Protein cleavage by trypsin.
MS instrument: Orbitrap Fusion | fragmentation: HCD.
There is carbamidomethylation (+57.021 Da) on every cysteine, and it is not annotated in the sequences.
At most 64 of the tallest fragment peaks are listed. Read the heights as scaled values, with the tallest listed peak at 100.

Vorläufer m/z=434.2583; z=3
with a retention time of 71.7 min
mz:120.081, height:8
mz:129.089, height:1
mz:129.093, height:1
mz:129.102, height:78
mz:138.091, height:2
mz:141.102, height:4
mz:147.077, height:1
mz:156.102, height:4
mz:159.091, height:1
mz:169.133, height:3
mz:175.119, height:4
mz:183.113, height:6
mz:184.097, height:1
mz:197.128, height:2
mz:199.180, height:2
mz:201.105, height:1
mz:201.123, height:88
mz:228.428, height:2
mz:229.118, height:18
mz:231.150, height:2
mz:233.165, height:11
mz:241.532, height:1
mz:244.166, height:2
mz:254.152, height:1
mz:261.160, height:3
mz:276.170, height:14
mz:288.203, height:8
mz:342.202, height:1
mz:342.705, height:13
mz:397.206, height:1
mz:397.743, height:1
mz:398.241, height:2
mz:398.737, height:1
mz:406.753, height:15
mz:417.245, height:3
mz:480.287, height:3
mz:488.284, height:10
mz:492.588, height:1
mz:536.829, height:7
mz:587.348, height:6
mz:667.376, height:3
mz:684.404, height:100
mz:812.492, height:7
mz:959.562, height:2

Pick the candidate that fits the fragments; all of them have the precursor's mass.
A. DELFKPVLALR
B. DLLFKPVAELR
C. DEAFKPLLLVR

Answer: B
Number of matched b and y ions: 2 for A, 14 for B and 1 for C.

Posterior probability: 99%
Assigned peaks:
- y6, 684.404
- a2, 201.123
- b2, 229.118
- y7 2+, 406.753
- int FK, 276.170
- y6 2+, 342.705
- int LF-CO, 233.165
- y4, 488.284
- immonium F, 120.081
- y2, 288.203
- y7, 812.492
- y9 2+, 536.829
- y5, 587.348
- y1, 175.119
- y3, 417.245
- int LF, 261.160
- y6-NH3, 667.376
- y8 2+, 480.287
- int PV-CO, 169.133
- y8, 959.562
- int PV, 197.128
- b7-H2O 2+, 398.241
- int PVAE, 397.206
- b3, 342.202
- b7-NH3 2+, 398.737
- y7-H2O 2+, 397.743